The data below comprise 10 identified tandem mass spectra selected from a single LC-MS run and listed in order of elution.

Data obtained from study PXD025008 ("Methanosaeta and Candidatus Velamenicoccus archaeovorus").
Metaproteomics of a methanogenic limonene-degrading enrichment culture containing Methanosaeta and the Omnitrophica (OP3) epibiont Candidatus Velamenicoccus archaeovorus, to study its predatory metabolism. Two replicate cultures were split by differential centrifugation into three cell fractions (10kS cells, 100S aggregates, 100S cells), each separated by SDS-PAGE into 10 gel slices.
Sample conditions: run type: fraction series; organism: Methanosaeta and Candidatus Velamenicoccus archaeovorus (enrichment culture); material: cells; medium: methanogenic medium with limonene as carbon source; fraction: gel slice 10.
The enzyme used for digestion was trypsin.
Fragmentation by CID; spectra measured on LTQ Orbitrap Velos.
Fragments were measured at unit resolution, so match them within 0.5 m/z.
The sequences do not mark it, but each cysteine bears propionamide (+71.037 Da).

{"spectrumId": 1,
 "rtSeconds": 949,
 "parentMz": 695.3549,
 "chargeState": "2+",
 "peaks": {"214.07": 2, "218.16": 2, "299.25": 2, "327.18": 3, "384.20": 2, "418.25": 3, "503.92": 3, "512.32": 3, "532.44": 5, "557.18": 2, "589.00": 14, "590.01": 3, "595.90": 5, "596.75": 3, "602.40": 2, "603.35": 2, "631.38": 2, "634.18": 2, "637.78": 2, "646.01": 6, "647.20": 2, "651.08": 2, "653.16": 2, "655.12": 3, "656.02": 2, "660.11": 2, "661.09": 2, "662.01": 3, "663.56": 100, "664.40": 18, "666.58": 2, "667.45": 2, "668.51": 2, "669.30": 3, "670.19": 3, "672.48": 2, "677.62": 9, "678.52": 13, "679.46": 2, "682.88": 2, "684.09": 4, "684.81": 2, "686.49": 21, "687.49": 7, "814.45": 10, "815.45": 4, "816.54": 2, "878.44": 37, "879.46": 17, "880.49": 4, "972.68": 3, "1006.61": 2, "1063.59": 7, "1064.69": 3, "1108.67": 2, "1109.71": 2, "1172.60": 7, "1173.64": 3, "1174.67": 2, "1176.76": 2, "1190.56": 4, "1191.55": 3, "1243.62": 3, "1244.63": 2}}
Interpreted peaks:
218.16 → y2
299.25 → a3
327.18 → b3
384.20 → b4
418.25 → y4
503.92 → y9++
512.32 → b5
532.44 → y10++
589.00 → y11++
646.01 → y12++
686.49 → p-H2O++
878.44 → y8
879.46 → y8 13C
1006.61 → y9
1063.59 → y10
1064.69 → y10 13C
1172.60 → b11
1173.64 → b11 13C
1243.62 → b12
1244.63 → b12 13C
What it could be:
  VNLGKPM(ox)SEAEAK, almost certain, 99%

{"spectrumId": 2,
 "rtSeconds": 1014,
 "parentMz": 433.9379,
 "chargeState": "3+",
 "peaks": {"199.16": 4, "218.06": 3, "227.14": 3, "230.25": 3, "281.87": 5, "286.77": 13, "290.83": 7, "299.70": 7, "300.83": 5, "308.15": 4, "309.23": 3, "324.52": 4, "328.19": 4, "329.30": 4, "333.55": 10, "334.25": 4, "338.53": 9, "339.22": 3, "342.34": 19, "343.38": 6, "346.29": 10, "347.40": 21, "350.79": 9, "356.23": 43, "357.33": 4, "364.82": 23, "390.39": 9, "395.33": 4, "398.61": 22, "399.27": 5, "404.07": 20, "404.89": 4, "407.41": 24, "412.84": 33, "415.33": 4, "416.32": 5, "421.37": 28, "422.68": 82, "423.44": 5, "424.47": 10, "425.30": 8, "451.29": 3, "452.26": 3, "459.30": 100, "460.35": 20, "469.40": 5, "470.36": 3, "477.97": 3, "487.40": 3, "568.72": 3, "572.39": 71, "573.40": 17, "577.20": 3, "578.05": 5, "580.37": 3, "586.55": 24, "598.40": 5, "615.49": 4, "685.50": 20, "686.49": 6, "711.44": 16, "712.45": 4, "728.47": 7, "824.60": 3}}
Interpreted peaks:
218.06 → y2
286.77 → y5++
346.29 → y3
364.82 → b6++
407.41 → y7++
421.37 → b7++
459.30 → y4
460.35 → y4 13C
477.97 → b8++
487.40 → b4
572.39 → y5
573.40 → y5 13C
586.55 → y10++
615.49 → b5
685.50 → y6
686.49 → y6 13C
728.47 → b6
What it could be:
  KKTEQLILQAK, almost certain, 99%

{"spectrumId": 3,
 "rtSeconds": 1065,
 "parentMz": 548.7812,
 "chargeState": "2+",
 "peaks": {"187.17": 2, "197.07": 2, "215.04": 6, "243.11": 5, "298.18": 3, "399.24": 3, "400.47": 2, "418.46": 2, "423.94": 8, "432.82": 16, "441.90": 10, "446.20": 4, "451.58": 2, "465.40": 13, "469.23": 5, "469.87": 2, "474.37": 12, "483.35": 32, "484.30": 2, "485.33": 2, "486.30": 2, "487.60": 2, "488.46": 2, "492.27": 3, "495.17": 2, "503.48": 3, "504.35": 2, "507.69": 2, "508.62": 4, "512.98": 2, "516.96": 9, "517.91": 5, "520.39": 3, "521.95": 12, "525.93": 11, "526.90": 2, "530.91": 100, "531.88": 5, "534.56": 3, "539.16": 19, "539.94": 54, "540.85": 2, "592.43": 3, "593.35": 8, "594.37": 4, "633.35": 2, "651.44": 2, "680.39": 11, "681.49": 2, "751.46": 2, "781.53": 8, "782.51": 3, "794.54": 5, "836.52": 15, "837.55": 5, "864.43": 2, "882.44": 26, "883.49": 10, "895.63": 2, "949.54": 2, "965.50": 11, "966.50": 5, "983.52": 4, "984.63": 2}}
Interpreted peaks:
187.17 → a2
215.04 → b2
243.11 → y2-H2O
298.18 → b3-H2O
399.24 → b4-H2O
432.82 → y8-H2O++
441.90 → y8++
446.20 → y4
483.35 → b9++ or y9-H2O++
486.30 → b5-H2O
492.27 → y9++
504.35 → b5
539.94 → p-H2O++
593.35 → y5
594.37 → y5 13C
633.35 → b6-H2O
651.44 → b6
680.39 → y6
681.49 → y6 13C
781.53 → y7
782.51 → y7 13C
836.52 → b8
837.55 → b8 13C
864.43 → y8-H2O
882.44 → y8
883.49 → y8 13C
965.50 → b9
983.52 → y9
984.63 → y9 13C
What it could be:
  LTTTSM(ox)GKEL, almost certain, 99%

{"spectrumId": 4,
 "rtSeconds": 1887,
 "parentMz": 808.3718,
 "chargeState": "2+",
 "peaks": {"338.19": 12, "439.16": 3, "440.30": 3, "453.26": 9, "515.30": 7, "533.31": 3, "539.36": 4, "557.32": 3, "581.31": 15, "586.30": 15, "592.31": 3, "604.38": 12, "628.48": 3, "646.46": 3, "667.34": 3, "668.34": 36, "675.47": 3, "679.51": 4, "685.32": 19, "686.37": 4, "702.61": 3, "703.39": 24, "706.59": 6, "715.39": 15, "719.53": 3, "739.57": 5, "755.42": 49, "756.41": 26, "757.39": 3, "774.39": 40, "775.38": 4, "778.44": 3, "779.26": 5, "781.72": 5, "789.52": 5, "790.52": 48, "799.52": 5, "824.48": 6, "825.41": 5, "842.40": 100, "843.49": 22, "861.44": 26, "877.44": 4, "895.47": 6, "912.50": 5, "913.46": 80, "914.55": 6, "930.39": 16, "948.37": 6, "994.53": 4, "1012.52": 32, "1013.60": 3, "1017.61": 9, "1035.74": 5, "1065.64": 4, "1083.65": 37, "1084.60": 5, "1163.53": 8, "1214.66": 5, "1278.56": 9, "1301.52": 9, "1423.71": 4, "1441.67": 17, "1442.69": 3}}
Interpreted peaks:
338.19 → y2
453.26 → y3
515.30 → b5-H2O
533.31 → b5
581.31 → y4
586.30 → b6-H2O
604.38 → b6
668.34 → y5
675.47 → a7
685.32 → b7-H2O
703.39 → b7
715.39 → y13++
755.42 → y6
774.39 → b8
775.38 → b8 13C
799.52 → p-H2O++
824.48 → y7-H2O
842.40 → y7
861.44 → b9
895.47 → y8-H2O
913.46 → y8
914.55 → y8 13C
930.39 → b10-H2O
948.37 → b10
994.53 → y9-H2O
1012.52 → y9
1013.60 → y9 13C
1017.61 → b11-H2O
1065.64 → y10-H2O
1083.65 → y10
1084.60 → y10 13C
1163.53 → b12
1214.66 → y11
1278.56 → b13
1301.52 → y12
1423.71 → b14-H2O
1441.67 → b14
1442.69 → b14 13C
What it could be:
  SVQSMAVASSSQDYR, almost certain, 99%

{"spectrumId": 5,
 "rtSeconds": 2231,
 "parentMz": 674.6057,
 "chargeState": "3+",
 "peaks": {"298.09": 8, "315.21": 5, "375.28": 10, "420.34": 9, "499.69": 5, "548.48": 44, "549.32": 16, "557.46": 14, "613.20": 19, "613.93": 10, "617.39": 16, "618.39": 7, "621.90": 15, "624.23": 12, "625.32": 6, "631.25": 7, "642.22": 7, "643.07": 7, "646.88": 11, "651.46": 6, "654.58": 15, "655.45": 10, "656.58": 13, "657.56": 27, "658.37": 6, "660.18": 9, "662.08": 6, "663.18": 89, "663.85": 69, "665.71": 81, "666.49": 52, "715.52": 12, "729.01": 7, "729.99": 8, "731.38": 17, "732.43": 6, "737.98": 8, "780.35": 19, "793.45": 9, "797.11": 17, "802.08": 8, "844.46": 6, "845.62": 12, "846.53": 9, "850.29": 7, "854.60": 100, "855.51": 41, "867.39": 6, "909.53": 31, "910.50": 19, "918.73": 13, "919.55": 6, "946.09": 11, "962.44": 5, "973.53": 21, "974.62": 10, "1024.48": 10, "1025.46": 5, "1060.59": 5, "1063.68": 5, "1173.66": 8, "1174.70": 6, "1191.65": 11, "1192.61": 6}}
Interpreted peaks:
315.21 → b2
420.34 → y3
499.69 → b7++
548.48 → y4
549.32 → y4 13C
557.46 → b8++
621.90 → b9++
646.88 → y10++
715.52 → y11++
729.01 → b11-H2O++
737.98 → b11++
780.35 → y6
797.11 → y12++
802.08 → b12++
845.62 → y13-H2O++
854.60 → y13++
909.53 → y7
910.50 → y7 13C
918.73 → y14++
1024.48 → y8
1025.46 → y8 13C
What it could be:
  WQDYHHMDETMQMNR, almost certain, 99%

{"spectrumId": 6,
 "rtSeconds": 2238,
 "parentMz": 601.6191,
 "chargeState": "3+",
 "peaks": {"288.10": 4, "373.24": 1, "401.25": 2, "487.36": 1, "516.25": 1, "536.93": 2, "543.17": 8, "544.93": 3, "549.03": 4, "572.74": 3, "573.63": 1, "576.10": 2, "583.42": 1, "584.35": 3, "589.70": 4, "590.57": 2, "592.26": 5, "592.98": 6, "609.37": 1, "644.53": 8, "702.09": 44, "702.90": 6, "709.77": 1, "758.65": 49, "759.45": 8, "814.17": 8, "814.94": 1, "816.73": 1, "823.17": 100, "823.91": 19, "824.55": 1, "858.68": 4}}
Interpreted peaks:
288.10 → b3
401.25 → b4
544.93 → y9++
549.03 → y14+++
572.74 → y15+++
644.53 → y11++
702.09 → y12++
758.65 → y13++
823.17 → y14++
858.68 → y15++
What it could be:
  SAEIDAQDYYDKSVAK, highly likely, 90%

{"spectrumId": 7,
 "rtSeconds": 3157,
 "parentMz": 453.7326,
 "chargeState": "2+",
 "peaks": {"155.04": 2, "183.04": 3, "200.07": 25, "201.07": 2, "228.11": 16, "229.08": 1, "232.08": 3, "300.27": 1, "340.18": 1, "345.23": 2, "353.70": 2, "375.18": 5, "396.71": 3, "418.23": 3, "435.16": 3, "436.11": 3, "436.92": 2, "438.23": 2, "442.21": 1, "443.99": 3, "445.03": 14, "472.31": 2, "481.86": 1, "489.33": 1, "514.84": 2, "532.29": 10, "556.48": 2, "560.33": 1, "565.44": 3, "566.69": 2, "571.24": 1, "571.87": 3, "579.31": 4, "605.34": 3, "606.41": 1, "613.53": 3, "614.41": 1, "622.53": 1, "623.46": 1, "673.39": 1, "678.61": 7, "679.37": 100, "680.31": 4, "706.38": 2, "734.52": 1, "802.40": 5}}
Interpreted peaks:
200.07 → a2
228.11 → b2
232.08 → y2
375.18 → b3
396.71 → y6++
418.23 → y3
445.03 → p-H2O++
532.29 → y4
679.37 → y5
680.31 → y5 13C
What it could be:
  NIFNWGR, almost certain, 99%

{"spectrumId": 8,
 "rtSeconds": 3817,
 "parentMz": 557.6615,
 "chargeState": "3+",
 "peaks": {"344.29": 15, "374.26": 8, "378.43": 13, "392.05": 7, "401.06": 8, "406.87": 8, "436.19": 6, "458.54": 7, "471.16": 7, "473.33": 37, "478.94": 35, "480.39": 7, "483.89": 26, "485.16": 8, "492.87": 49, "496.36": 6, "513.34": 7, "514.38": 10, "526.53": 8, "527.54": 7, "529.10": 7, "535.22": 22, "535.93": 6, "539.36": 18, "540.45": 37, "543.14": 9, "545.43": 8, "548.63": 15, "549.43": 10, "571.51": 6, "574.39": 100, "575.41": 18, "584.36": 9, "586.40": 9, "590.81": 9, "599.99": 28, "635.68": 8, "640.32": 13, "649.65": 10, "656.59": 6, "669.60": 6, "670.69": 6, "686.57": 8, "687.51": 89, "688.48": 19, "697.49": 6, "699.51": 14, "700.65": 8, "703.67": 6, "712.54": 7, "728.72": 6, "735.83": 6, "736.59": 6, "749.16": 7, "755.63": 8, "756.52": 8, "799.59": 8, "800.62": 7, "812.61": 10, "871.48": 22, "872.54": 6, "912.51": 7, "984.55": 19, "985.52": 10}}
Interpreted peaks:
344.29 → y6++
374.26 → y3
458.54 → y8++
473.33 → y4
483.89 → b10-H2O++
485.16 → b5
492.87 → b10++
540.45 → b11-H2O++
574.39 → y5
575.41 → y5 13C
586.40 → b6
590.81 → b12-H2O++
599.99 → b12++
649.65 → b13++
687.51 → y6
688.48 → y6 13C
699.51 → b7
700.65 → b7 13C
871.48 → b9
872.54 → b9 13C
984.55 → b10
985.52 → b10 13C
What it could be:
  GKLDATIGDIITVNIK, almost certain, 99%

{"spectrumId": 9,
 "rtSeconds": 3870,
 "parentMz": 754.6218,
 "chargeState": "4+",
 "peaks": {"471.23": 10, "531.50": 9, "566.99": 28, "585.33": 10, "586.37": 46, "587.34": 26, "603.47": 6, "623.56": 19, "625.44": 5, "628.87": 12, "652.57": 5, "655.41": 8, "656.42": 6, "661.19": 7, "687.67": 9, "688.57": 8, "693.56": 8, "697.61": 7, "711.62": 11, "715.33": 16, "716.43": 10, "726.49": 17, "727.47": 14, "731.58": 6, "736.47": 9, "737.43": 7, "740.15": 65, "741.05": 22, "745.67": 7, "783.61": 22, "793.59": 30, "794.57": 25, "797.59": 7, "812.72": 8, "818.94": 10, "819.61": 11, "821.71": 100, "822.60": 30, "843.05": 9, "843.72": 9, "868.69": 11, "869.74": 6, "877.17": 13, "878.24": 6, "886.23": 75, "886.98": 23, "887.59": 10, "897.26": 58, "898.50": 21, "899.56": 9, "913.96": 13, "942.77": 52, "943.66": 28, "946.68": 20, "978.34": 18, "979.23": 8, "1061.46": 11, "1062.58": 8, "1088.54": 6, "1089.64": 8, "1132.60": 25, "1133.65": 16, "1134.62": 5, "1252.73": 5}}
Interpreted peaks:
603.47 → y10++
625.44 → b6
628.87 → y16+++
711.62 → y6 or y12++
740.15 → y13++
783.61 → b8
821.71 → y14++
886.23 → y15++
897.26 → b17-H2O++
942.77 → y16++
978.34 → y17++
1061.46 → b10
1062.58 → b10 13C
1132.60 → b11
1133.65 → b11 13C
1252.73 → y22++
What it could be:
  LPAETISADYALEYGTDSLYMHKDALK, almost certain, 99%

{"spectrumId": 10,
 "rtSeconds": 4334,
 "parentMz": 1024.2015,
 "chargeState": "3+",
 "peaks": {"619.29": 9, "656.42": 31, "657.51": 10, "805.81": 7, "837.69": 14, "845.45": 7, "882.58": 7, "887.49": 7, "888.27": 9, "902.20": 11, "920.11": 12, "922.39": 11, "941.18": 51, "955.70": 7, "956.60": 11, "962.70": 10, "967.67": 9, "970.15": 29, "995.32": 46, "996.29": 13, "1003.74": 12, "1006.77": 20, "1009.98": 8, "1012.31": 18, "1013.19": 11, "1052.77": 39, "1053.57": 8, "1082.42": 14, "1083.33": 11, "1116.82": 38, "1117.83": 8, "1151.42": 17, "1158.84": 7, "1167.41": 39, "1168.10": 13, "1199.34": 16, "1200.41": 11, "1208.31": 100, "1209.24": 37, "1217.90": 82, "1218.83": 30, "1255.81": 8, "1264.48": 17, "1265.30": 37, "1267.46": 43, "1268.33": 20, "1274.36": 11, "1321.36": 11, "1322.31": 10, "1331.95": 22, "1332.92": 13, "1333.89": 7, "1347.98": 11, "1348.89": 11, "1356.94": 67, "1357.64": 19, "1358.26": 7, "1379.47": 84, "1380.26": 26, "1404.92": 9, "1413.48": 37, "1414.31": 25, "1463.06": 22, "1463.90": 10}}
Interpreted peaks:
619.29 → b6-H2O
656.42 → y6
657.51 → y6 13C
805.81 → b21+++
837.69 → y14++ or b15++
845.45 → y22+++
888.27 → y23+++
902.20 → y15++
941.18 → y25+++
967.67 → b9
995.32 → y17++
1052.77 → y18++
1082.42 → b10
1083.33 → b10 13C
1116.82 → y19++
1167.41 → y20++
1208.31 → b21++
1217.90 → y21++
1255.81 → b22-H2O++
1264.48 → b22++
1267.46 → y22++
1321.36 → b23++
1331.95 → y23++
1356.94 → b24++
1413.48 → b25++
1463.06 → b26++
What it could be:
  YSGTEVTTKDGEEYLIVREEDILAIVK, almost certain, 99%